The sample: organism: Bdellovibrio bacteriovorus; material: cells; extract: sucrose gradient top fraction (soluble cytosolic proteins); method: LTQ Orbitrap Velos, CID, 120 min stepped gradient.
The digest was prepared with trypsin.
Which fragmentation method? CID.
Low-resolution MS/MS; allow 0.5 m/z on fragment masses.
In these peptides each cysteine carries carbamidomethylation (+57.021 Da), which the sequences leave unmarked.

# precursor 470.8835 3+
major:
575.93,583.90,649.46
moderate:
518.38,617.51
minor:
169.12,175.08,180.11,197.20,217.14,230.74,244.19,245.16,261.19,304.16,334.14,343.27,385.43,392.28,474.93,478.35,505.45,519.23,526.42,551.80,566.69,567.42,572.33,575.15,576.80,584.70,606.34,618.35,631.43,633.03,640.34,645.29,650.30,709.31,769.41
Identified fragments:
m/z 575.93: y9^2
m/z 649.46: y10^2
m/z 518.38: y8^2
m/z 261.19: b2
m/z 230.74: y3^2
m/z 709.31: b6
First choice: LM(+15.99)DSMDLERER (prob. 95%)
PTMs: oxidation on M2 | Formula: C55H95N17O22S2 | Monoisotopic mass: 1409.6279 Da | Protein match: Large ribosomal subunit assembly factor BipA (bipA, A0A150WCS3) | Position in protein: 45-55